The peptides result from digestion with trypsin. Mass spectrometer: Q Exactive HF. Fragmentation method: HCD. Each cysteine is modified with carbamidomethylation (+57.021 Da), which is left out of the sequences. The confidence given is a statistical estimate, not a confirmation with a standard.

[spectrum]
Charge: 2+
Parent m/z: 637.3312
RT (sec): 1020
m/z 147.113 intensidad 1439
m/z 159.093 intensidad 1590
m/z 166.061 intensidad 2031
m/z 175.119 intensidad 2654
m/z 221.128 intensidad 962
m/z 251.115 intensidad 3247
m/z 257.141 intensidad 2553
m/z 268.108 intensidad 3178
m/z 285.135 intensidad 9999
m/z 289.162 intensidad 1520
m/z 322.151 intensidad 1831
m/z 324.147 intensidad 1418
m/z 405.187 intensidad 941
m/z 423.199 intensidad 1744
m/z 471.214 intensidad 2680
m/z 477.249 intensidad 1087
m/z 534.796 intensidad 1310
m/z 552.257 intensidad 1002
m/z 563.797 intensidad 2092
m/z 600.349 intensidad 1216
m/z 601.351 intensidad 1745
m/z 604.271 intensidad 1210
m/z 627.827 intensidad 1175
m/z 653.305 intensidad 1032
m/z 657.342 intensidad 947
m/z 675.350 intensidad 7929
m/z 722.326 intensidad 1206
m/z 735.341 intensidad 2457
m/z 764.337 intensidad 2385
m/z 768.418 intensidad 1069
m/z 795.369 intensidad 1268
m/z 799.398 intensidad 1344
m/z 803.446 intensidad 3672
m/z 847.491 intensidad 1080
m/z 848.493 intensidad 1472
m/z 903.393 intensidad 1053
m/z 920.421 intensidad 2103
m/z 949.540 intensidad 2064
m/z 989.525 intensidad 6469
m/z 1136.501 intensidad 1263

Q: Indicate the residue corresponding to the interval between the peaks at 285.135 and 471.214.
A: Measured gap 186.079 versus residue mass 186.079: a match to tryptophan (W).

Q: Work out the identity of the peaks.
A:
ion	m/z
y1	147.113
imm(W)	159.093
a2	257.141
b2	285.135
internal-HW	324.147
b3	471.214
y4	477.249
y9^2	563.797
y6-18	657.342
y6	675.350
y7	803.446
y8	989.525

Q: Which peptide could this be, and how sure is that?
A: FHWKPTCGIK, probability 0.99

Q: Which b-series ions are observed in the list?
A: b2 and b3.

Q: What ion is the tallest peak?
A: The peak at m/z 285.135 is b2: the first 2 residues (FH), charge 1+.

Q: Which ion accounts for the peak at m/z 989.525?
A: m/z 989.525 = y8; the last 8 residues (WKPTCGIK), charge 1+.

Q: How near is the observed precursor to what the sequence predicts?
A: The calculated m/z equals 637.3292; accordingly, the error equals +3.2 ppm.